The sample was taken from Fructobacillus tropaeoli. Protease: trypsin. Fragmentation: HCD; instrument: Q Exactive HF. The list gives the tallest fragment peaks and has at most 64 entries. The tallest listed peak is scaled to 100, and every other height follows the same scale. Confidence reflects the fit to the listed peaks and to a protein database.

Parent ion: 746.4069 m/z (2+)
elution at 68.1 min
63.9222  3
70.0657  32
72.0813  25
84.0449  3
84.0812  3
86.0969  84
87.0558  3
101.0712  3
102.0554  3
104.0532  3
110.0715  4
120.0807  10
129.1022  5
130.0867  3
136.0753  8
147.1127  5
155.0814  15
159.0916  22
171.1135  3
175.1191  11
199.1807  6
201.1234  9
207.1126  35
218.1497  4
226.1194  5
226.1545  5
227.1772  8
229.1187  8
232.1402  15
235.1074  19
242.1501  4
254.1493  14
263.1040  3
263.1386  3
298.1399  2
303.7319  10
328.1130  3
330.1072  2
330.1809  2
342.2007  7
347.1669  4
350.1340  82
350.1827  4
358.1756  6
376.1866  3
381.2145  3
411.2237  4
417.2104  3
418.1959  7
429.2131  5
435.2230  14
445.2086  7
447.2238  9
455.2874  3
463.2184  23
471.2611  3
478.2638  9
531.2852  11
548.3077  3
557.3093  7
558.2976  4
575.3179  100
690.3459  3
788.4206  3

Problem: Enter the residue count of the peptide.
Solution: 13 amino acid residues.

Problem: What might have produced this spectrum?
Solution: SFDLILLDPPYAK
Match confidence: 99%

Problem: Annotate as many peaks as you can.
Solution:
70.07 → Imm-P
84.08 → Imm-K-NH3
86.10 → Imm-L/I
120.08 → Imm-F
129.10 → y1-H2O+
130.09 → y1-NH3+
136.08 → Imm-Y
147.11 → y1+
199.18 → int. LI-CO
201.12 → y2-NH3+
207.11 → a2+
218.15 → y2+
227.18 → int. LI
229.12 → int. DL
235.11 → b2+
263.10 → int. FD
342.20 → int. DLI
350.13 → b3+
358.18 → int. PPY
376.19 → int. FDL
381.21 → y3+
429.21 → int. PPYA
435.22 → a4+
445.21 → b4-H2O+
455.29 → int. DLIL
463.22 → b4+
478.26 → y4+
558.30 → b5-H2O+
575.32 → y5+
690.35 → y6+

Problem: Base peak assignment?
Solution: At m/z 575.3179 the ion is y5+, which denotes the last 5 residues (PPYAK), charge 1+.

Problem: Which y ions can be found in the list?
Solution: y1, y2, y3, y4, y5 and y6.